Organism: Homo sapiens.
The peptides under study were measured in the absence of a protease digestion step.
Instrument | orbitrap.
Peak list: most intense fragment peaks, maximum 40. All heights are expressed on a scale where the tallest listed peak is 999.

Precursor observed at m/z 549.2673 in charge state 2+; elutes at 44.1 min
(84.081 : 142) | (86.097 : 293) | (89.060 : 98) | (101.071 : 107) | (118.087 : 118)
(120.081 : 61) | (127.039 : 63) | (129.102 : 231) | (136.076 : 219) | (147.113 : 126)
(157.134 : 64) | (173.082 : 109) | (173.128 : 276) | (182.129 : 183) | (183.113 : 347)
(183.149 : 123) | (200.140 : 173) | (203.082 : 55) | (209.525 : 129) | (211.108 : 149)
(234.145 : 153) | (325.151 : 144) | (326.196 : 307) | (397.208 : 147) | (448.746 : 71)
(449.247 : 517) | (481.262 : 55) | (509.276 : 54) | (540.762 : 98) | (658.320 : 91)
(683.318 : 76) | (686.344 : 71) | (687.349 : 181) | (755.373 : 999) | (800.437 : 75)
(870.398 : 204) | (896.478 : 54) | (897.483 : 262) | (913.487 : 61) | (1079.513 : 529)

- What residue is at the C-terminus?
  The residue is lysine (K).

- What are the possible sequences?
  QVDPNFYSK
Confidence in the match: 99%

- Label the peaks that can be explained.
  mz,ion
147.113,y1+ +K
234.145,y2+ +S
397.208,y3+ +Y
658.320,y5+ +NF
755.373,y6+ +P
870.398,y7+ +D
129.102,y1-H2O+
211.108,b2-NH3+
325.151,b3-H2O+
683.318,b6-H2O+
101.071,a1+
200.140,a2+
84.081,imm K-NH3
120.081,imm F
136.076,imm Y

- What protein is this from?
  Regulator of microtubule dynamics protein 1 (RMDN1, Q96DB5), residues 253 to 261.

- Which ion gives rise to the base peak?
  You are looking at y6+ at m/z 755.373, which corresponds to the last 6 residues (PNFYSK), charge 1+.